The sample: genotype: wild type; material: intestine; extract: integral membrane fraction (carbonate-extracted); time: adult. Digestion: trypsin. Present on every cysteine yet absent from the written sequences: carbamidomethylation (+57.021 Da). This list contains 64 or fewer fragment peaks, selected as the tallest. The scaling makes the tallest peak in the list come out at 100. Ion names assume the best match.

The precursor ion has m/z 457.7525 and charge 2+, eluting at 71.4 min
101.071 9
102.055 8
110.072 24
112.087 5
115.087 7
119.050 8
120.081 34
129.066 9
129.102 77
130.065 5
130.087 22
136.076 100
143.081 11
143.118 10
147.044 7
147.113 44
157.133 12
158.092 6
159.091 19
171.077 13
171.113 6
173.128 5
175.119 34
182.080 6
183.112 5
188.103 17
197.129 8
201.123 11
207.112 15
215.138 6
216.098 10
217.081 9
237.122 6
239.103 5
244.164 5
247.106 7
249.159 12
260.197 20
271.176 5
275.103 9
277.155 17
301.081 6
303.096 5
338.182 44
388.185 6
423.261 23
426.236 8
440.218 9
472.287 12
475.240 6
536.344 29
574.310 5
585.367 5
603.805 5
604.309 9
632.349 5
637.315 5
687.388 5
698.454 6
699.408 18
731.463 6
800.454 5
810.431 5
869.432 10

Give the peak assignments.
  147.113 y1 +K
  260.197 y2 +L
  423.261 y3 +Y
  536.344 y4 +L
  699.408 y5 +Y
  800.454 y6 +T
  216.098 b2 +NT
  129.102 y1-H2O
  130.087 y1-NH3
  188.103 a2
  440.218 int(YLY)
  136.076 Imm-Y

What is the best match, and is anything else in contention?
NTYLYLK
Chance of being right: 0.99

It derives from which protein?
T-cell surface glycoprotein CD3 epsilon chain (Cd3e, P22646), residues 91 to 97.

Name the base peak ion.
The annotation at m/z 136.076 is Imm-Y, which stands for the immonium ion of tyrosine.

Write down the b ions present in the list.
b2.